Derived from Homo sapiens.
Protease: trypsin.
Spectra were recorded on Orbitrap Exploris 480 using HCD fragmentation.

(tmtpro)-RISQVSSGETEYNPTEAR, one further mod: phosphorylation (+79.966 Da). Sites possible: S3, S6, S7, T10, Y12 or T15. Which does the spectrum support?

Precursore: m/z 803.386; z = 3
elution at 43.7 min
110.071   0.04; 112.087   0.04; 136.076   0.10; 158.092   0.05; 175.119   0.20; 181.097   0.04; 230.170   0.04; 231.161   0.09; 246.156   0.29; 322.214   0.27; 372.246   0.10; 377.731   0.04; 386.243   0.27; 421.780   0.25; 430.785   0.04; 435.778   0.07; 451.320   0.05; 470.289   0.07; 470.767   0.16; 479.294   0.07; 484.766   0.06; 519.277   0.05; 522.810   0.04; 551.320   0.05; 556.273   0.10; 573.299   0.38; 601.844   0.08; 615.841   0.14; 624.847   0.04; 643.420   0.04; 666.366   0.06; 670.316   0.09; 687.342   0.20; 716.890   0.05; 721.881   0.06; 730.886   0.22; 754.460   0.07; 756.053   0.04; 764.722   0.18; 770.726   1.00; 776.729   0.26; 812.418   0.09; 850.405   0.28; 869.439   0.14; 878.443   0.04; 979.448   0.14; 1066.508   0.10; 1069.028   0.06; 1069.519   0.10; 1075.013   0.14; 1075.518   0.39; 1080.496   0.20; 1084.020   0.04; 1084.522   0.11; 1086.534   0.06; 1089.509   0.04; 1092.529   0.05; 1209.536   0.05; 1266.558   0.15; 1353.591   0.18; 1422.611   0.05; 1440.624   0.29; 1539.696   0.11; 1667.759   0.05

Looking at b5^2+ at 484.766, y13 at 1440.624 and y14 at 1539.696, the match is with S3, not with S6. Compatible with y12 at 1353.591, y13 at 1440.624 and y14 at 1539.696: S3. Not compatible: S7. S3, not T10, is consistent with y9 at 1080.496, y12 at 1353.591 and y13 at 1440.624. The modification lies on S3, hence (tmtpro)-RIS(ph)QVSSGETEYNPTEAR.

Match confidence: confident, 99%
Matched peaks:
y1: 175.12
y2: 246.16
y5: 573.30
y6: 687.34
y7: 850.41
y8: 979.45
y9: 1080.50
y10: 1209.54
y11: 1266.56
y12: 1353.59
y13: 1440.62
y14: 1539.70
y15: 1667.76
b1^2+: 231.16
b5^2+: 484.77
y1-17: 158.09
y5-17: 556.27
y6-17: 670.32
y13-18: 1422.61
b3-98: 643.42
b3-98^2+: 322.21
b4-98^2+: 386.24
b5-98^2+: 435.78
b6-98^2+: 479.29
b6-18^2+: 519.28
b7-98^2+: 522.81
b8-98^2+: 551.32
b9-98^2+: 615.84
b10-98^2+: 666.37
b11-98^2+: 730.89
b12-98^2+: 812.42
precursor-98^3+: 770.73
imm(R-17): 112.09
imm(Y): 136.08